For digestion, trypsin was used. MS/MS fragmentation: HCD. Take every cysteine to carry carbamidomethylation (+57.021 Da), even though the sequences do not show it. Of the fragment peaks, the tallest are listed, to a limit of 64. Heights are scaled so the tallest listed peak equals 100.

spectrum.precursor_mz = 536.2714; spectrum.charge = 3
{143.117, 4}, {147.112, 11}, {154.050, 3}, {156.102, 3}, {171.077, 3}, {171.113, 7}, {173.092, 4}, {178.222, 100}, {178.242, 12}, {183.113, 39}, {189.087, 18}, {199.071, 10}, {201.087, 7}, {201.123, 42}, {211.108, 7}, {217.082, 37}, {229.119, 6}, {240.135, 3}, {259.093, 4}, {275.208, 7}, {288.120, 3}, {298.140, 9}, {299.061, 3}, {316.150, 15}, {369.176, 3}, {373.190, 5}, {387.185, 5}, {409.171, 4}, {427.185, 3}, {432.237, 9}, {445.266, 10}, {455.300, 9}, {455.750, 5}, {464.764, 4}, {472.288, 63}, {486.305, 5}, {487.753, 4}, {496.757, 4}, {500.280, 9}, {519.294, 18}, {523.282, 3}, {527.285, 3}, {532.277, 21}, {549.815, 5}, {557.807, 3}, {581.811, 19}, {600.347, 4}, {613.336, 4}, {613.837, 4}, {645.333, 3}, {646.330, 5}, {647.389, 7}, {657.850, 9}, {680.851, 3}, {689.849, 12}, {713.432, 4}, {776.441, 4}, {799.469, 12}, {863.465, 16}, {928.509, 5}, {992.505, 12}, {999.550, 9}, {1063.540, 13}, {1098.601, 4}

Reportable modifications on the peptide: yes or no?
Yes. What should be reported: oxidation on M12.

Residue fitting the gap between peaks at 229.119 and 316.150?
The step is 87.031; serine (S) has residue mass 87.032 and matches it.

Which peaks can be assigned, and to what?
201.12 is a2+ | 532.28 is y9++ | 581.81 is y10++ | 519.29 is y4+ | 863.47 is y7+ | 316.15 is b3+ | 1063.54 is y9+ | 799.47 is y7-CH4SO+ | 689.85 is y12++ | 992.51 is y8+ | 147.11 is y1+ | 500.28 is y9-CH4SO++ | 657.85 is y12-CH4SO++ | 432.24 is y7++ | 999.55 is y9-CH4SO+ | 298.14 is b3-H2O+ | 455.30 is y4-CH4SO+ | 211.11 is b2-H2O+ | 647.39 is y5+ | 275.21 is y2+ | 229.12 is b2+ | 928.51 is y8-CH4SO+ | 646.33 is y11++ | 387.19 is int(SEVA) | 549.82 is y10-CH4SO++ | 373.19 is int(KPM[Oxidation]) | 487.75 is y8-H2O++ | 496.76 is y8++ | 776.44 is y6+ | 680.85 is y12-H2O++ | 427.19 is b4-H2O+ | 288.12 is int(AES)

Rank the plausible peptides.
EVSEVAESEKPM[Oxidation]KK
Confidence: 0.99
Alternative assignments: none in contention

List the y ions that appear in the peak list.
y1, y2, y4, y5, y6, y7, y8, y9, y10, y11 and y12.

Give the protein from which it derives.
Ribosomal protein L1p/L10e family (T20N10_10, Q9LXT5), residues 353 to 366; it is shared, with other genes numbering 1.

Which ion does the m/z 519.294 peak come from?
mz=519.294; ion=y4+; description=the last 4 residues (PMKK), charge 1+